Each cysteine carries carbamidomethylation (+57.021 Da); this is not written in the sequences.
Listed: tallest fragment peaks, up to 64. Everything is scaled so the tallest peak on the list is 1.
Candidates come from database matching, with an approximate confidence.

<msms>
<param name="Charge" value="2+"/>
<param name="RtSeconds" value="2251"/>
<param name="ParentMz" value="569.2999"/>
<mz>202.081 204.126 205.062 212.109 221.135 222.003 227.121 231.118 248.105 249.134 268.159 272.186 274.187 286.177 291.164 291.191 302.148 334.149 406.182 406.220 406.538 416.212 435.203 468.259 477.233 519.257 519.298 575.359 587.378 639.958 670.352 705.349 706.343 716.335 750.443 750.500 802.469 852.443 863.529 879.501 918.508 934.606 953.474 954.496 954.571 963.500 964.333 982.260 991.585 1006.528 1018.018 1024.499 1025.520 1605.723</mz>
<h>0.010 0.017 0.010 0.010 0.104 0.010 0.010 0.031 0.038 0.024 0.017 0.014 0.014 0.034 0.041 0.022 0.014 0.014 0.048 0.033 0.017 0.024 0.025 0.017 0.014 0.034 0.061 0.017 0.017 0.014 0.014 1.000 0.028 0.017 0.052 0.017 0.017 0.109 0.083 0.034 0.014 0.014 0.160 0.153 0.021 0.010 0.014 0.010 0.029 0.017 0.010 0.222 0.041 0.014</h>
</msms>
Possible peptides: {"IATFWIDSGK": "99%"}
PTMs: none
Calculated mass: 1136.5866 Da
Mass error: -1.2 ppm
Bonds covered: 8 of 9
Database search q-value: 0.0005
From protein: monodehydroascorbate reductase (NADH) (COLO4_08367, A0A1R3KGC0)
Protein positions: 427-436
Species: Corchorus olitorius
Fragment matches:
204.126	y2
291.164	y3
406.182	y4
519.257	y5
705.349	y6
852.443	y7
953.474	y8
477.233	y8(2+)
1024.499	y9
286.177	b3
1006.528	y9-H2O
268.159	b3-H2O
334.149	int(FW)
435.203	int(TFW)
706.343	y6+i
1025.520	y9+i

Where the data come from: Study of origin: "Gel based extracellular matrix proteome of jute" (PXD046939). Species of origin: Corchorus olitorius. Conditions of this sample: strain: O-4; material: seedling. The protein sample was treated with trypsin for digestion. The instrument used was TripleTOF 6600.